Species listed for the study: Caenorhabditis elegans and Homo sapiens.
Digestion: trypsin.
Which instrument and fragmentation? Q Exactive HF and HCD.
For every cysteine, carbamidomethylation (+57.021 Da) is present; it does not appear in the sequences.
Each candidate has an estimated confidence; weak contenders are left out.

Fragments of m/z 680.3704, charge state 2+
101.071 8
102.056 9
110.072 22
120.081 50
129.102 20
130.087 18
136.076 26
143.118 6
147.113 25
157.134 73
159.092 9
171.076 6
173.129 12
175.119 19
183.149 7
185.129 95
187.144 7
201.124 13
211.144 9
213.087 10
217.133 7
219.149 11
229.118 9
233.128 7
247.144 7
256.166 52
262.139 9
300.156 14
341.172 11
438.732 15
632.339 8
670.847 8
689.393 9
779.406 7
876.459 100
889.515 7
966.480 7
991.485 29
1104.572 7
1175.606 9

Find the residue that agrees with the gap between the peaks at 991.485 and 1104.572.
The gap comes to 113.087. The residue that fits is leucine or isoleucine (L/I), residue mass 113.084.

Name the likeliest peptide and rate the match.
ALAIDPFNETIR
Confidence in the match: almost certain

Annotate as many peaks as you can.
y7 at 876.46 | b2 at 185.13 | a2 at 157.13 | b3 at 256.17 | immonium F at 120.08 | y8 at 991.49 | y1 at 175.12 | y7++ at 438.73 | internal AID at 300.16 | internal ID-CO at 201.12 | internal DP at 213.09 | internal ID at 229.12 | y10 at 1175.61 | immonium E at 102.06 | y5 at 632.34 | y9 at 1104.57 | y6 at 779.41

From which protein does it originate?
Cell division cycle protein 16 homolog (emb-27, G5EG38, Caenorhabditis elegans), residues 555 to 566.